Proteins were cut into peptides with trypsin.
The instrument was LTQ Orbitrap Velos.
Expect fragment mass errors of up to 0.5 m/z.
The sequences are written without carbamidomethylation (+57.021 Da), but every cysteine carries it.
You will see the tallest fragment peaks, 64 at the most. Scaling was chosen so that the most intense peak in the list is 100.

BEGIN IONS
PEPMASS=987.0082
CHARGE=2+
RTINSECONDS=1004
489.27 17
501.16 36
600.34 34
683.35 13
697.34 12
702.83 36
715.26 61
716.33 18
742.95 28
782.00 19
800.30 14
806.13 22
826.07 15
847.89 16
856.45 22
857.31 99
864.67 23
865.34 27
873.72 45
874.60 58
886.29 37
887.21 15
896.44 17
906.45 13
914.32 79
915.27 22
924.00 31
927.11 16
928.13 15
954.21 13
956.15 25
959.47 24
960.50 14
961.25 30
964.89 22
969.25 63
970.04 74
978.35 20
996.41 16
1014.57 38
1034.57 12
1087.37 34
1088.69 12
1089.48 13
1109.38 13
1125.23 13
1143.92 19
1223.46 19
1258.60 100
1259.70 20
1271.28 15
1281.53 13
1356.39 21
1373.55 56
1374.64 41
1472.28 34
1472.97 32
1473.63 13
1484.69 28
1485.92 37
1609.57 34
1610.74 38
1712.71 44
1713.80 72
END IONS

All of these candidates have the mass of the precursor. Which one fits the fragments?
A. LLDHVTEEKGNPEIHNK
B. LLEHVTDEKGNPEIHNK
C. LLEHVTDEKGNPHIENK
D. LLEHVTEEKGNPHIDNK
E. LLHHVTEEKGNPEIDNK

E fits best. In terms of matched b and y ions, the counts are 4 for A, 4 for B, 4 for C, 7 for D and 19 for E.

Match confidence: near certain
What each peak is:
489.27 → y4+
501.16 → b4+
600.34 → b5+
683.35 → b6-H2O+
697.34 → y6-H2O+
715.26 → y6+
716.33 → y6+ 13C
742.95 → b13++
873.72 → y15++
886.29 → y8+
887.21 → y8+ 13C
959.47 → b8+
960.50 → b8+ 13C
996.41 → y9-H2O+
1014.57 → y9+
1087.37 → b9+
1258.60 → b11+
1259.70 → b11+ 13C
1373.55 → y12+
1374.64 → y12+ 13C
1472.28 → y13+
1484.69 → b13+
1609.57 → y14+
1610.74 → y14+ 13C
1712.71 → b15+